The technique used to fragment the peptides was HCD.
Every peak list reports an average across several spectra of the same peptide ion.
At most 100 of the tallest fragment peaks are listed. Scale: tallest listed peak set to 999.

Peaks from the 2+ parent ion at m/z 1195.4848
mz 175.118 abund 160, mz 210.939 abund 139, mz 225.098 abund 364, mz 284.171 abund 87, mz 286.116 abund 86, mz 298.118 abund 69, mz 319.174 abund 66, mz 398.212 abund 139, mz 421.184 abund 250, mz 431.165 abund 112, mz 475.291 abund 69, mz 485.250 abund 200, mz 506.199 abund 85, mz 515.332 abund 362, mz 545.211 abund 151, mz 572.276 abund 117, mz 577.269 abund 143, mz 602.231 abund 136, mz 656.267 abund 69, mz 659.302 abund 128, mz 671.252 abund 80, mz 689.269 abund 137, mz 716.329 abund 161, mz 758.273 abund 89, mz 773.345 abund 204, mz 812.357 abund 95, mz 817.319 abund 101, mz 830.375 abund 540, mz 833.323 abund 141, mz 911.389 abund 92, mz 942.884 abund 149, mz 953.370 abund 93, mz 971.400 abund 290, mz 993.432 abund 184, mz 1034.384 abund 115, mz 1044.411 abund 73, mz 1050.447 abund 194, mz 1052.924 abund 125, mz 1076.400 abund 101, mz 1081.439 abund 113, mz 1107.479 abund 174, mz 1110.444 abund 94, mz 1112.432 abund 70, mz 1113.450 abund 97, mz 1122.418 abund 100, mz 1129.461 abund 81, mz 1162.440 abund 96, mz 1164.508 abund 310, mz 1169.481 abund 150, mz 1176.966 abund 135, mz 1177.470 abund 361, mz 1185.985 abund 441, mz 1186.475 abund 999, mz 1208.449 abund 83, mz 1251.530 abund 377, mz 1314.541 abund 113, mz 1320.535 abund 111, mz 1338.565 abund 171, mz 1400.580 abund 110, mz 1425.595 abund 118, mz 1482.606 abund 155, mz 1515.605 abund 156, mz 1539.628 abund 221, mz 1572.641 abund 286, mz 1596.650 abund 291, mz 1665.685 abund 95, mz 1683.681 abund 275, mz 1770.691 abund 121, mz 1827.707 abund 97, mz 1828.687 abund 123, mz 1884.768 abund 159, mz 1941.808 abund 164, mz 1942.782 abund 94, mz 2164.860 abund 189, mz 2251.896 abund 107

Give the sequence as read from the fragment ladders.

The precursor has m/z 1195.4848 and charge 2+, which gives a neutral mass of 2388.955 Da.

y-ion series, C-terminus onward, starting at 19.018 (water plus a proton):
y2 284.171: +265.153 = a gap, perhaps H + K
y? 398.212: +114.041 = maybe N, or G + G
y? 485.250: +87.038 = S
y? 572.276: +87.026 = S
y? 659.302: +87.026 = S
y? 716.329: +57.027 = G
y? 773.345: +57.016 = G
y? 830.375: +57.030 = G
y? 993.432: +163.057 = Y
y? 1050.447: +57.015 = G
y? 1107.479: +57.032 = G
y? 1164.508: +57.029 = G
y? 1251.530: +87.022 = S
y? 1338.565: +87.035 = S
y? 1425.595: +87.030 = S
y? 1482.606: +57.011 = G
y? 1539.628: +57.022 = G
y? 1596.650: +57.022 = G
y? 1683.681: +87.031 = S
y? 1884.768: +201.087 = a gap, perhaps N + S
y? 1941.808: +57.040 = G
From the end of the y ladder to the whole peptide (MH+): 448.15 = an unresolved gap

The b series is read from the N-terminus and starts from a proton (1.007):
b? 286.116: +285.109 = an unresolved gap
b? 506.199: +220.083 = a gap, perhaps G + Y

Across the two ladders, b 286.116 to the complement of y 1941.808: 163.05 = Y

Sequence with mass gaps: {285.109}YG{201.087}SGGGSSSGGGYGGGSSS{114.041}{265.153}.

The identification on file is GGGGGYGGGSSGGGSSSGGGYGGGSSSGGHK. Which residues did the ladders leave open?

285.109 = GGGGG (calculated 285.107)
201.087 = GGS (calculated 201.075)
114.041 = GG (calculated 114.043)
265.153 = HK (calculated 265.154)
Calculated mass 2388.955 Da; observed 2388.955 Da.

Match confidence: 0.99
Marked peaks: y2 at 284.17, b5 at 286.12, y4 at 398.21, b6-H2O at 431.17, y5 at 485.25, b7 at 506.20, b8-H2O at 545.21, y6 at 572.28, b9-H2O at 602.23, y7 at 659.30, b10-H2O at 689.27, y8 at 716.33, y9 at 773.35, y10-H2O at 812.36, y10 at 830.38, b12-H2O at 833.32, y24++ at 942.88, y25++ at 971.40, y11 at 993.43, b15-H2O at 1034.38, y26-NH3++ at 1044.41, y12 at 1050.45, y26++ at 1052.92, y27++ at 1081.44, y13 at 1107.48, b30-H2O++ at 1113.45, b30++ at 1122.42, y29-H2O++ at 1129.46, y14 at 1164.51, parent-H2O++ at 1186.48, b17-H2O at 1208.45, y15 at 1251.53, y16-H2O at 1320.54, y16 at 1338.57, y17 at 1425.60, y18 at 1482.61, y19 at 1539.63, y20 at 1596.65, y21-H2O at 1665.69, y21 at 1683.68, y22 at 1770.69, y23 at 1827.71, y23 isotope at 1828.69, y24 at 1884.77, y25 at 1941.81, y25 isotope at 1942.78